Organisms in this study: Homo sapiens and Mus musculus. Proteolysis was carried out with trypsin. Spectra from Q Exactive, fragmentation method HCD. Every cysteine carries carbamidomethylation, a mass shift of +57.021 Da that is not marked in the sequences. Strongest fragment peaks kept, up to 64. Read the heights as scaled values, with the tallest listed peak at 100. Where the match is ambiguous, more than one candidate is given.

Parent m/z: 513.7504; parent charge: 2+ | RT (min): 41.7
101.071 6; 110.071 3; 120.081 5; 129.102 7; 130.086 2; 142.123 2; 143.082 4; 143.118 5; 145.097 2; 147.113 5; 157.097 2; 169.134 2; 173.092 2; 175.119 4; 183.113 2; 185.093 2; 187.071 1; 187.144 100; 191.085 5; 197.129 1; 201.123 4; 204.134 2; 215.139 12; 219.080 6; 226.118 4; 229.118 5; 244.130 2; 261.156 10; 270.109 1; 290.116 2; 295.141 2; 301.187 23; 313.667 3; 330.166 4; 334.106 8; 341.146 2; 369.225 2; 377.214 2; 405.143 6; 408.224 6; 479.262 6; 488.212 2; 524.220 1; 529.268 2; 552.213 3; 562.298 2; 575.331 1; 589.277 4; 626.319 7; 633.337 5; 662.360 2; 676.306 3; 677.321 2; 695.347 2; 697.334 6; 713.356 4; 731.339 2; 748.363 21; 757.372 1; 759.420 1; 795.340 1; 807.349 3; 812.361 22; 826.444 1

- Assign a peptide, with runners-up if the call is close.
  1) TLDAM(ox)AFNK (99%)

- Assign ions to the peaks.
  120.08 is Imm-F; 129.10 is y1-H2O; 130.09 is y1-NH3; 147.11 is y1; 187.07 is int. DA; 187.14 is a2; 191.09 is int. AM(ox)-CO; 197.13 is b2-H2O; 201.12 is int. LD-CO; 215.14 is b2; 219.08 is int. AM(ox); 229.12 is int. LD; 244.13 is y2-NH3; 261.16 is y2; 290.12 is int. AM(ox)A; 330.17 is b3; 334.11 is int. DAM(ox); 405.14 is int. DAM(ox)A; 408.22 is y3; 479.26 is y4; 562.30 is y5-CH4SO; 633.34 is y6-CH4SO; 697.33 is y6; 748.36 is y7-CH4SO; 795.34 is y7-NH3; 812.36 is y7

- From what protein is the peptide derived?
  Beta-hexosaminidase subunit beta (HEXB, P07686, Homo sapiens), residues 222 to 230 (not unique: other genes encoding it, 1).

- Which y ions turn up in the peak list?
  y1, y2, y3, y4, y6 and y7.